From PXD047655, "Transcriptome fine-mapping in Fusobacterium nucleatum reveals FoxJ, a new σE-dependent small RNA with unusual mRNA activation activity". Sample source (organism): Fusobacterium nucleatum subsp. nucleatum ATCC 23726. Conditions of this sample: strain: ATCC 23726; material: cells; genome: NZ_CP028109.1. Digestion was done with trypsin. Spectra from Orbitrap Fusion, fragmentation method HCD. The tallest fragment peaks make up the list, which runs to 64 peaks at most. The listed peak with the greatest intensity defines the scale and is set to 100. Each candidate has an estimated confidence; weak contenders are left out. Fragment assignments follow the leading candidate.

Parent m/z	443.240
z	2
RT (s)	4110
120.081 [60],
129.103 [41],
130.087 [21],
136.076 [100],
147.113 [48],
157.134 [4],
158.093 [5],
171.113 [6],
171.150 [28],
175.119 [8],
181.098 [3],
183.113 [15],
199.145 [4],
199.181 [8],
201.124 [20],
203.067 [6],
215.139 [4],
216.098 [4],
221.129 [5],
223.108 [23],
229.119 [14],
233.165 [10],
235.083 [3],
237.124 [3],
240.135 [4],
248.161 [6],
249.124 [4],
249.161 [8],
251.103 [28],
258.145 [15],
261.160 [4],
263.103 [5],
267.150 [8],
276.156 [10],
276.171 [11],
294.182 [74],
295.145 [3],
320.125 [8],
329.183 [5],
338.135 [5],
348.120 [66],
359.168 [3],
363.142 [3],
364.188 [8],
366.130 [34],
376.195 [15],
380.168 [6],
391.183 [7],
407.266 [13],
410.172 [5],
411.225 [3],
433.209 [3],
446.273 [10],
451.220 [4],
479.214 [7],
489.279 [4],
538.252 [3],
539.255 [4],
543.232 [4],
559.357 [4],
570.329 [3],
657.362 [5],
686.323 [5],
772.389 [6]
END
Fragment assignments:
120.081 imm(F)
129.103 y1-H2O+
130.087 y1-NH3+
136.076 imm(Y)
147.113 y1+
201.124 a2+
203.067 internal-DS
223.108 internal-SY-CO
229.119 b2+
233.165 internal-IF-CO
251.103 internal-SY
261.160 internal-IF
276.171 y2-H2O+
294.182 y2+
329.183 y5++
348.120 internal-DSY-H2O
364.188 internal-SYI
366.130 internal-DSY
407.266 y3+
451.220 a4+
479.214 b4+
570.329 y4+
657.362 y5+
772.389 y6+
Top candidate: IDSYIFK
Conf.: 99%
Lower-ranked matches: none
Calculated mass: 884.4644 Da
Cleavages seen: 6 of 6
Taxon: Fusobacterium nucleatum
Precursor neutral mass: 884.465 Da
Order not fixed by the main ion series: none